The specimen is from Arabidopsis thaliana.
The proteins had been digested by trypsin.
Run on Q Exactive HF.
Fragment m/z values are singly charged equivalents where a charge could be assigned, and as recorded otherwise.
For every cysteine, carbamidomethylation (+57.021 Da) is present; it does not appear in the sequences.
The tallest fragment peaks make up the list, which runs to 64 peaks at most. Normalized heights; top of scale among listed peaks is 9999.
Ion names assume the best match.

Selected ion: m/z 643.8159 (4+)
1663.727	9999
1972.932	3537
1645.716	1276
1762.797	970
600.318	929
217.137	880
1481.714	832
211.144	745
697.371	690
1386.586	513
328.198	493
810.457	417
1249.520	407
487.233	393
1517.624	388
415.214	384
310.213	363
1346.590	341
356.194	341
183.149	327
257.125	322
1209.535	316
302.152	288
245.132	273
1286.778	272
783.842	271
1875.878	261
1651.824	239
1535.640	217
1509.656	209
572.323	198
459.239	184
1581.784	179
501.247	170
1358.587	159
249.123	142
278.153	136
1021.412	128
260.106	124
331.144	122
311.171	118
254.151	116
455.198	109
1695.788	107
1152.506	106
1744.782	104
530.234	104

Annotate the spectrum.
mz,ion
183.149,internal-PL-CO
211.144,internal-PL
217.137,a(2)
245.132,b(2)
254.151,internal-GVP
257.125,internal-GAAG
260.106,internal-MGA
278.153,y(2)
302.152,b(3)
310.213,internal-VPL
331.144,internal-MGAA
415.214,y(3)
501.247,b(6)
530.234,y(4)
572.323,a(7)
600.318,b(7)
697.371,b(8)
783.842,y(13)²⁺
810.457,b(9)
1152.506,y(9)
1209.535,y(10)
1346.590,y(11)
1509.656,y(12)
1645.716,y(14)-H2O
1663.727,y(14)
1744.782,y(15)-H2O
1762.797,y(15)
1875.878,y(16)
1972.932,y(17)

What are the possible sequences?
IMGAAGVPLVPGYHGHEQDIDHMK
Match probability: 99%

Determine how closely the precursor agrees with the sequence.
Compared with the calculated m/z (643.8163), the error amounts to -0.7 ppm.

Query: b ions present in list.
b2, b3, b6, b7, b8 and b9.

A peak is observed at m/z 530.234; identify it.
The annotation at m/z 530.234 is y(4), which stands for the last 4 residues (DHMK), charge 1+.

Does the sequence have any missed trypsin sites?
Zero missed sites.